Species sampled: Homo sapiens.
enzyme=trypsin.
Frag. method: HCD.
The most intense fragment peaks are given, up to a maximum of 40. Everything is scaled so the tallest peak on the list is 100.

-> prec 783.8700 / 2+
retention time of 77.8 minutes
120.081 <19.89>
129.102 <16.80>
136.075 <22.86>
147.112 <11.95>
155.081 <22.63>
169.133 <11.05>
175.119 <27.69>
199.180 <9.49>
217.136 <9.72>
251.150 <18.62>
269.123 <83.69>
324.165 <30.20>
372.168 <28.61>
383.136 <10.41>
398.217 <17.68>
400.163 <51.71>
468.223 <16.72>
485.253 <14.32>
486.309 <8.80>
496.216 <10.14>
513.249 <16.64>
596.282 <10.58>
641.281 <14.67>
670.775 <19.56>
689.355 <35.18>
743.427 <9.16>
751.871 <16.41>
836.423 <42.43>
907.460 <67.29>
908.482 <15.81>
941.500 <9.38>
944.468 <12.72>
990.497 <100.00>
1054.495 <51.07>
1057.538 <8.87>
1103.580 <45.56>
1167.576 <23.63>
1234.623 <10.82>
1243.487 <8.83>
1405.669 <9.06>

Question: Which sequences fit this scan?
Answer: PGNMIM(ox)AFSNLAER
Probability correct: 99%

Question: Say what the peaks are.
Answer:
120.081: imm. F
155.081: b2
175.119: y1
269.123: b3
372.168: a4
383.136: b4-NH3
400.163: b4
485.253: a5
496.216: b5-NH3
513.249: b5
596.282: b6-CH4SO
689.355: y6
751.871: precursor-CH4SO++
836.423: y7
907.460: y8
990.497: y9-CH4SO
1054.495: y9
1103.580: y10-CH4SO
1167.576: y10
1234.623: y11-CH4SO

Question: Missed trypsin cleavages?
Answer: Count: 0.

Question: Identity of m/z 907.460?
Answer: mz=907.460; ion=y8; description=the last 8 residues (AFSNLAER), charge 1+

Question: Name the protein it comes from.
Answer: Ubiquitin conjugation factor E4 A (UBE4A, Q14139), residues 957 to 970.